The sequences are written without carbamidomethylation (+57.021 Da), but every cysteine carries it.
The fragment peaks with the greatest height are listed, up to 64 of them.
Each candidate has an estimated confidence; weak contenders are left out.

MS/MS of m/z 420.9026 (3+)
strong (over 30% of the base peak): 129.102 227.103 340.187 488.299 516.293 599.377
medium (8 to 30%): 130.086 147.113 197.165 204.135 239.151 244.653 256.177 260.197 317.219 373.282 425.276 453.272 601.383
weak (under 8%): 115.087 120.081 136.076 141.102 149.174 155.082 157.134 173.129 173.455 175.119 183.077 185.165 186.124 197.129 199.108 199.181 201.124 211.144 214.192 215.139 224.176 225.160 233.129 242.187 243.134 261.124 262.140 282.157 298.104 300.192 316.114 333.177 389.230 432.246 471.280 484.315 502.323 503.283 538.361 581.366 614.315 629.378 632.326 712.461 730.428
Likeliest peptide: VRPYIEADLGK
Est. probability: 99%
Not ruled out: none found
Modifications: none | Formula: C57H93N15O17 | Precursor mass error: -1.1 ppm | Bonds covered: 8 of 10 | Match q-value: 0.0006 | From protein: POTRA domain protein, ShlB-type (tpsB2, D5RCX9) | Protein positions: 507-517 | Protein's organism: Fusobacterium nucleatum
Peak assignments: {"129.102": "y1-H2O", "516.293": "b4", "488.299": "a4", "147.113": "y1", "204.135": "y2", "239.151": "b2-NH3", "130.086": "y1-NH3", "601.383": "a5", "317.219": "y3", "256.177": "b2", "503.283": "y5", "186.124": "y2-H2O", "300.192": "y3-NH3", "629.378": "b5", "136.076": "Imm-Y", "432.246": "y4", "298.104": "EAD-H2O internal", "316.114": "EAD internal", "614.315": "y6-H2O", "632.326": "y6", "120.081": "b2-NH3++"}
Probably co-isolated: KLPELLK [z=2] - b2 242.187, y2 260.197, y3 373.282, y4 502.323, b5 581.366, y5 599.377, y6 712.461

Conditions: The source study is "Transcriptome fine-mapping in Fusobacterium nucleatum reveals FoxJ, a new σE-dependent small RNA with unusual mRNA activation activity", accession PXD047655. Taxon: Fusobacterium nucleatum subsp. nucleatum ATCC 23726. Sample details: strain: ATCC 23726; material: cells; genome: NZ_CP028109.1. The protein sample was treated with trypsin for digestion. Fragmentation by HCD; spectra measured on Orbitrap Fusion.